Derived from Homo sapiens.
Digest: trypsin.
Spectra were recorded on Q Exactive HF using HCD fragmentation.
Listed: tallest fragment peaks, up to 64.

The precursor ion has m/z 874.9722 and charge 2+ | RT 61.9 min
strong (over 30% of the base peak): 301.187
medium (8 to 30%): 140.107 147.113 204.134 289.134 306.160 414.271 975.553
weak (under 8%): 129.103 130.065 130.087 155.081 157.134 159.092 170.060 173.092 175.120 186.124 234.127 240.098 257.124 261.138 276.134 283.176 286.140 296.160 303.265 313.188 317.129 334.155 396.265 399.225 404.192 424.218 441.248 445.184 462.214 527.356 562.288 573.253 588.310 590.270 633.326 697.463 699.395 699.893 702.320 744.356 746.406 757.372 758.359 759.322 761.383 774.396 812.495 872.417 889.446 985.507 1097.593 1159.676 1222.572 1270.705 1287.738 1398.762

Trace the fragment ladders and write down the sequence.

The precursor has m/z 874.9722 and charge 2+, which gives a neutral mass of 1747.930 Da.

y-ion ladder, read starting at the C-terminus, from H2O plus a proton (19.018):
y1 147.113: +128.095 = K
y2 204.134: +57.021 = G
y3 301.187: +97.053 = P
y4 414.271: +113.084 = L/I
y5 527.356: +113.085 = L/I
y7 697.463: +170.107 = perhaps A + V, or G + L/I (order unknown)
y8 812.495: +115.032 = D
y9 975.553: +163.058 = Y
y? 1159.676: +184.123 = perhaps A + L/I (order unknown)
y? 1287.738: +128.062 = Q
Subtract the last y ion from the whole peptide (MH+): 461.20 = an open gap

b series (read from the N-terminus; start 1.007, a proton):
b2 334.155: +333.148 = perhaps F + W (order unknown)
b3 462.214: +128.059 = Q
b4 590.270: +128.056 = Q
b? 774.396: +184.126 = perhaps A + L/I (order unknown)

Putting the steps together: <333.148>QQ<184.126>YD<170.107>LLPGK. This is not a full sequence. L is written for L/I.

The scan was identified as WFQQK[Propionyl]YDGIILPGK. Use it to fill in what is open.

WF weighs 333.148, for the gap of 333.148.
K[Propionyl] weighs 184.121, for the gap of 184.126.
GI weighs 170.106, for the gap of 170.107.
The whole peptide comes to 1747.930 Da, against 1747.930 measured.

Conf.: fairly confident, 90%
Peak annotations:
129.103 → y1-H2O
130.087 → y1-NH3
147.113 → y1
155.081 → int. PG
159.092 → imm(W)
186.124 → y2-H2O
204.134 → y2
257.124 → int. QQ
276.134 → int. FQ
283.176 → y3-H2O
286.140 → int. DGI
301.187 → y3
306.160 → a2
313.188 → int. QK[Propionyl]
334.155 → b2
399.225 → int. DGII
404.192 → int. FQQ
414.271 → y4
441.248 → int. QQK[Propionyl]
445.184 → b3-NH3
462.214 → b3
527.356 → y5
590.270 → b4
697.463 → y7
699.395 → y12-H2O^2
699.893 → y12-H2O^2 iso1
757.372 → b5-NH3
774.396 → b5
812.495 → y8
975.553 → y9
1159.676 → y10
1270.705 → y11-NH3
1287.738 → y11
1398.762 → y12-NH3